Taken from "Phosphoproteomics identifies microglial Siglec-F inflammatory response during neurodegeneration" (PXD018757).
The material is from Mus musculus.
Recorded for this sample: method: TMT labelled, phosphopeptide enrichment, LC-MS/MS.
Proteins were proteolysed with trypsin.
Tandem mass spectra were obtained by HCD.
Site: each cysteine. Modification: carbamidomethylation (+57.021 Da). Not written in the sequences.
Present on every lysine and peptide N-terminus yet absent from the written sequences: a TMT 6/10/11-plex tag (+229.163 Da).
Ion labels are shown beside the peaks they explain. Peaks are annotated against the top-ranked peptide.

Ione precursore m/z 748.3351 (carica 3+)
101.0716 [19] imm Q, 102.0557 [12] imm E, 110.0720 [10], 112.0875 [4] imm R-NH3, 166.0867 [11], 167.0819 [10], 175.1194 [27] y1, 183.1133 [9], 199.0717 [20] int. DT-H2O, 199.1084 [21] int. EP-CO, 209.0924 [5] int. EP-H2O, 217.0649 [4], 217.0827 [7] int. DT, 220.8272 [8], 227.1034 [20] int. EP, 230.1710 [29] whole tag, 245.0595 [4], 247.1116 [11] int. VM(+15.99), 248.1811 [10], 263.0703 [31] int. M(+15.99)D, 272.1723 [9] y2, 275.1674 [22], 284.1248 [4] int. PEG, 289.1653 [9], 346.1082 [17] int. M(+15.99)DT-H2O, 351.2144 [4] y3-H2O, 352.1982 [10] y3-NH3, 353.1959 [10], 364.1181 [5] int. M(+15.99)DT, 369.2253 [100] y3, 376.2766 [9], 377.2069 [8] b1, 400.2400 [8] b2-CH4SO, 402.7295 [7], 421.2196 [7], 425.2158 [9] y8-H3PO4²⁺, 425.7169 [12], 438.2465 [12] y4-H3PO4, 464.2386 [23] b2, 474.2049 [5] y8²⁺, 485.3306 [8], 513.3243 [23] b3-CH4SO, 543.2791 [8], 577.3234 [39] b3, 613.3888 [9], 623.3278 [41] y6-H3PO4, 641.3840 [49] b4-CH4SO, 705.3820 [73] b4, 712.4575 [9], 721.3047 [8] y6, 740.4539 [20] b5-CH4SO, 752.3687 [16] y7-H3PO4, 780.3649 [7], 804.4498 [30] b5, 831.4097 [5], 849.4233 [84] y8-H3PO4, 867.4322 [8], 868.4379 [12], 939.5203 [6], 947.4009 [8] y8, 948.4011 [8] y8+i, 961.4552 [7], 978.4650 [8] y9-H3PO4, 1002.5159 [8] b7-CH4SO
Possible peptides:
- M(+15.99)SLQVM(+15.99)DTEPEGQS(+79.97)PPR (0.99)
PTMs: oxidation on M1, oxidation on M6 and phosphorylation on S14; Calculated mass: 2241.9850 Da; Bond coverage: 10 of 16; Source protein: Phospholipid phosphatase-related protein type 4 (Plppr4, Q7TME0); Taxon: Mus musculus; Measured neutral mass: 2241.983 Da